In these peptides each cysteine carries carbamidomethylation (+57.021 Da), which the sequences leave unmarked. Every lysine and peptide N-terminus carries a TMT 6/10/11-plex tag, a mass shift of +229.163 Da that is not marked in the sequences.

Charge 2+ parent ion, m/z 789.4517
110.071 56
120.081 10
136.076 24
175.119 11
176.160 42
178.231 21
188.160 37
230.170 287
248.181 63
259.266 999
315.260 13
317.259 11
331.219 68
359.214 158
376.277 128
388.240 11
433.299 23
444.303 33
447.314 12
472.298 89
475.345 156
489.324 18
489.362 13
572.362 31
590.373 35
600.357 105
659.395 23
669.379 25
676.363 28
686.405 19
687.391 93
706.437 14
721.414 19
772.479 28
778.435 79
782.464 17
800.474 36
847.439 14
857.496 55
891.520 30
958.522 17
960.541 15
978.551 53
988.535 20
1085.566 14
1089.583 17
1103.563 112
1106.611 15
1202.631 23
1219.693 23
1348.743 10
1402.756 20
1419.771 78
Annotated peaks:
230.17: tag ion
359.21: b1
475.35: y2
376.28: y1
1103.56: b8
600.36: b3
687.39: b4
472.30: b2
778.44: y5
331.22: a1
857.50: b6
978.55: y7
800.47: b5
590.37: y3
444.30: a2
572.36: a3
891.52: y6
772.48: a5
669.38: b4-H2O
1202.63: b9
1219.69: y9
659.40: a4
988.54: b7
721.41: y4
1089.58: y8-NH3
782.46: b5-H2O
1106.61: y8
960.54: y7-H2O
Proposed sequence: ELQSLGMDVK
Probability correct: 99%
Modifications: only the fixed ones; Calculated mass: 1576.8900 Da; Mass error: -0.7 ppm; Matched intensity: 53%; Bonds covered: 9 of 9; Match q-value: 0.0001; Measured neutral mass: 1576.889 Da; Order taken from the database: none

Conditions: Organism: Bacillus subtilis PY79. Digestion was done with trypsin. Acquisition was done on Orbitrap Fusion.